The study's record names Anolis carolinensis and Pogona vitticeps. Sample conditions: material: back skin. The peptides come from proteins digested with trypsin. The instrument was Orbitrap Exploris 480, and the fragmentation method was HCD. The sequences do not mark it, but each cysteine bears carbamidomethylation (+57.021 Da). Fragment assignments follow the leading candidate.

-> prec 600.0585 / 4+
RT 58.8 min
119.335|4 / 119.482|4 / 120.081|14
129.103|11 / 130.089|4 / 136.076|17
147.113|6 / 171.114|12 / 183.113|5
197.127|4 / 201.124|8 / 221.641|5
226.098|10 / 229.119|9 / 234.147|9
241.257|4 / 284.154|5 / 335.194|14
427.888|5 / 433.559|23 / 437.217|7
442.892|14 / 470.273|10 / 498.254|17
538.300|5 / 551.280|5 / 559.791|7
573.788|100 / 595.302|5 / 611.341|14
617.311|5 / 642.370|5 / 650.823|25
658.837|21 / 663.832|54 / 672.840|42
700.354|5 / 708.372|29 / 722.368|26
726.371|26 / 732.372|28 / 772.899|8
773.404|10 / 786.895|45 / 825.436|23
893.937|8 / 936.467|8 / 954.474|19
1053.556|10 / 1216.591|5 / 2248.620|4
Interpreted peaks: {"y1": 147.113, "y2": 234.147, "y3": 335.194, "y4": 498.254, "y5": 611.341, "y6": 726.371, "y7": 825.436, "y8": 954.474, "y9": 1053.556, "b4": 470.273, "b6": 732.372, "b10^2": 573.788, "b12^2": 672.840, "b13^2": 722.368, "b14^2": 786.895, "b16^2": 893.937, "y1-H2O": 129.103, "y8-H2O": 936.467, "y11-H2O^2": 617.311, "b12-H2O^2": 663.832, "internal TV-H2O": 183.113, "internal TV": 201.124, "internal VE": 229.119, "Imm-F": 120.081, "Imm-Y": 136.076}
Matches: {"AREIFDSRGNPTVEVDLYTSK": "99%"}
Chemical formula: C104H165N29O36; Error: +3.2 ppm; Share of listed intensity explained: 69%; From protein: phosphopyruvate hydratase (LOC110073260, A0A6J0SSP7); Protein positions: 47-67; Species: Pogona vitticeps; Residues the ladder does not order: A1-I4, F5-D6, S7-N10, P11-T12